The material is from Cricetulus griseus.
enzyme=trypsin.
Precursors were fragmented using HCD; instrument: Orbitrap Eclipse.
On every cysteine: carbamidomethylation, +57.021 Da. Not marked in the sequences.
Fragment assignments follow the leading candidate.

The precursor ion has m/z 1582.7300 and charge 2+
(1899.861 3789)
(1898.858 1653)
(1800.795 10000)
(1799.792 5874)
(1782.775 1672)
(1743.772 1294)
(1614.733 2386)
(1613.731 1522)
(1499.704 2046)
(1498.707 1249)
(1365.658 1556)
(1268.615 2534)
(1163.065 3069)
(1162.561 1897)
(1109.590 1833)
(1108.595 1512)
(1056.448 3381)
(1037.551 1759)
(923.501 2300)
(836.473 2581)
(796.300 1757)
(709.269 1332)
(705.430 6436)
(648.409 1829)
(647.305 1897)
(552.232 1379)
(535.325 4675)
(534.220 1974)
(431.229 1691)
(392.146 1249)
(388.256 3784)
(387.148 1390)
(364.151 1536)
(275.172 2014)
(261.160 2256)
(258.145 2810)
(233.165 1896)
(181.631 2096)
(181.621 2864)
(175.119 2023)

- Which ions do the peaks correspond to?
  233.17 -> a2; 258.15 -> y2-NH3; 261.16 -> b2; 275.17 -> y2; 364.15 -> internal SEF; 388.26 -> y3; 392.15 -> internal FED; 431.23 -> b4-H2O; 535.33 -> y4; 647.31 -> b6-H2O; 648.41 -> y5; 705.43 -> y6; 836.47 -> y7; 923.50 -> y8; 1037.55 -> y9; 1056.45 -> b9; 1268.62 -> y11; 1365.66 -> b12; 1498.71 -> y13; 1499.70 -> y13 isotope; 1613.73 -> y14; 1614.73 -> y14 isotope; 1782.78 -> y16-NH3; 1799.79 -> y16; 1800.80 -> y16 isotope; 1898.86 -> y17

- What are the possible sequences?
  LFSTSEFEDPLVGEDTECANSMGLFLQK
Probability correct: 99%
Runners-up: none found